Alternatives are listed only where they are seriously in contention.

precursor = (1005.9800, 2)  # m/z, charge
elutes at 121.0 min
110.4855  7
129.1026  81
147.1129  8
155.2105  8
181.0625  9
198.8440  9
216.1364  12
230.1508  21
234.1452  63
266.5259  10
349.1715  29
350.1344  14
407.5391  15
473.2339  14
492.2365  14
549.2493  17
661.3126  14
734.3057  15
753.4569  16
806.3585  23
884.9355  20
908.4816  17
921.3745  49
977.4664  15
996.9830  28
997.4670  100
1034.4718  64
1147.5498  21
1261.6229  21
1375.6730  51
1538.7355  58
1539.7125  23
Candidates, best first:
- QDTKYDLILDEQAEDSK, probability 0.99
Molecular formula: C85H135N21O35 | Theoretical neutral mass: 2009.9429 Da | Intensity explained: 76% | Protein match: Peptidyl-prolyl cis-trans isomerase-like 4 (PPIL4, Q8WUA2) | Location: 359-375 | Taxon: Homo sapiens | Precursor neutral mass: 2009.945 Da | Residues the ladder does not order: Q1-K4, D6-L7, E11-Q12, A13-E14
Interpreted peaks: 147.1129 is y1+, 234.1452 is y2+, 349.1715 is y3+, 549.2493 is y5+, 806.3585 is y7+, 921.3745 is y8+, 1034.4718 is y9+, 1147.5498 is y10+, 1375.6730 is y12+, 1538.7355 is y13+, 473.2339 is b4+, 129.1026 is y1-H2O+, 216.1364 is y2-H2O+, 734.3057 is b6-NH3+, 996.9830 is parent-H2O++, 997.4670 is parent-NH3++, 230.1508 is int(TK)

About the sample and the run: The specimen is from Homo sapiens. Sample conditions: strain: HEK293T; material: cells; method: Q Exactive, data-dependent MS/MS. Digestion of the proteins employed trypsin. Fragment ions were generated by HCD.